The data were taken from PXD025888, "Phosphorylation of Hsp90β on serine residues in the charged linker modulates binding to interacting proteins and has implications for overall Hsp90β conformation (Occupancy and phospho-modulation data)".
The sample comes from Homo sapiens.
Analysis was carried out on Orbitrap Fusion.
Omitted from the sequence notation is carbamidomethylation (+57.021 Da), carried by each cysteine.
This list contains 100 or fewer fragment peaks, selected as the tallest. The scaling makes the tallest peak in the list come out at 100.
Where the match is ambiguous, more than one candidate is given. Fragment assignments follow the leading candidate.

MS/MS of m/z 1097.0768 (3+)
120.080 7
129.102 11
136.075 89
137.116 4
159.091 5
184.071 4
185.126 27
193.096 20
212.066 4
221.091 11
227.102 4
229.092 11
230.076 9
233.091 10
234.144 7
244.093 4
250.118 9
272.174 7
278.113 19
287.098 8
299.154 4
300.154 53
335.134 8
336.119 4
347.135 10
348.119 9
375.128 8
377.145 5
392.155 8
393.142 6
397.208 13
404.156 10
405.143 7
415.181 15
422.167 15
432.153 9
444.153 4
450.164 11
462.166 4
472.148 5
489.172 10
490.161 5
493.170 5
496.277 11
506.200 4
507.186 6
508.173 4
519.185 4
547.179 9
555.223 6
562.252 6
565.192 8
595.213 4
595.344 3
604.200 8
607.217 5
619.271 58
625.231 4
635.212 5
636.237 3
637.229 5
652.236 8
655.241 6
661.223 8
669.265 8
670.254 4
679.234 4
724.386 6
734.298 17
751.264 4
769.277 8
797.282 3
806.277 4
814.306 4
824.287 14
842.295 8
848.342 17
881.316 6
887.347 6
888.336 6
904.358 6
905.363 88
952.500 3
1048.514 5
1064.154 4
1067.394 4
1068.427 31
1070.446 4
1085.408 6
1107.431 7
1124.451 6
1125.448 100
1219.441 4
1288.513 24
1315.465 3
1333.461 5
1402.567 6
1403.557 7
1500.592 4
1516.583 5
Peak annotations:
- y1, 185.126
- y2, 300.154
- y3, 415.181
- y4, 562.252
- y5, 619.271
- y6, 734.298
- y7, 848.342
- y8, 905.363
- y9, 1068.427
- y10, 1125.448
- y11, 1288.513
- y12, 1402.567
- y13, 1516.583
- b3, 230.076
- b4, 287.098
- b5, 450.164
- b6, 565.192
- b8, 679.234
- b9, 842.295
- b14, 1333.461
- y8-H2O, 887.347
- y8-NH3, 888.336
- y10-H2O, 1107.431
- b3-H2O, 212.066
- b5-H2O, 432.153
- b6-H2O, 547.179
- b7-H2O, 604.200
- b8-H2O, 661.223
- b9-H2O, 824.287
- b10-H2O, 881.316
- b12-H2O, 1085.408
- b14-H2O, 1315.465
- a5, 422.167
- a9, 814.306
- internal GY-CO, 193.096
- internal GY, 221.091
- internal NN, 229.092
- internal YN-CO, 250.118
- internal YN, 278.113
- internal GYN, 335.134
- internal DGY, 336.119
- internal GGFD, 377.145
- internal YNN, 392.155
- internal GDGY, 393.142
- internal YNNY, 555.223
- Imm-F, 120.080
- Imm-Y, 136.075
- y12 13C, 1403.557
Putative peptide: GGDGYDGGYGGFDDYGGYNNYGYGNDGFDDR[Label:13C(6)15N(4)]
Reliability: very high, 99%
Mods: a heavy SILAC label on R31
Formula: C136[13C]6H175N33[15N]4O55
Error: -0.9 ppm
Intensity explained: 73%
Bond coverage: 20 of 30